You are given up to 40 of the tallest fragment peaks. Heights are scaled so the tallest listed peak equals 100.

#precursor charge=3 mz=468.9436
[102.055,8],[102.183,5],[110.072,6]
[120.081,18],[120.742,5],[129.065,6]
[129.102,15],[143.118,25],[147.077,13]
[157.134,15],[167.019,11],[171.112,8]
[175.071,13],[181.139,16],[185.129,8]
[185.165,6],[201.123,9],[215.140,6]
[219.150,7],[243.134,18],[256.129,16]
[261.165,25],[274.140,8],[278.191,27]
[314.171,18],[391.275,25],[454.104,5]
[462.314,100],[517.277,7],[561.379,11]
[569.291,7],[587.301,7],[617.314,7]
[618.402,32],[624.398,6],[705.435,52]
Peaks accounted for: 181.139 [y1 +R(+6.02)]; 278.191 [y2 +P]; 391.275 [y3 +L]; 462.314 [y4 +A]; 561.379 [y5 +V]; 618.402 [y6 +G]; 705.435 [y7 +S]; 175.071 [b2 +SS]; 274.140 [b3 +V]; 587.301 [b6 +LEA]; 261.165 [y2-NH3]; 256.129 [b3-H2O]; 569.291 [b6-H2O]; 147.077 [a2]; 143.118 [internal-VA-CO]; 157.134 [internal-AL-CO]; 171.112 [internal-VA]; 185.129 [internal-AL]; 201.123 [internal-LS]; 215.140 [internal-LE-CO]; 243.134 [internal-LE]; 314.171 [internal-LEA]; 102.055 [immonium E]
Possible sequences: {"SSVLEALSGVALPR(+6.02)": 0.99}
Mass error: +0.7 ppm; Share of listed intensity explained: 82%; Bond coverage: 10 of 13; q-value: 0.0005; Precursor neutral mass: 1403.809 Da; Order not fixed by the main ion series: L4-A6

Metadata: The sample originates from Homo sapiens. Sample conditions: strain: SNU-1; material: cells; health: stomach cancer; fraction: fraction 7. Enzymatic digestion was performed using trypsin. MS instrument: Q Exactive | fragmentation: HCD.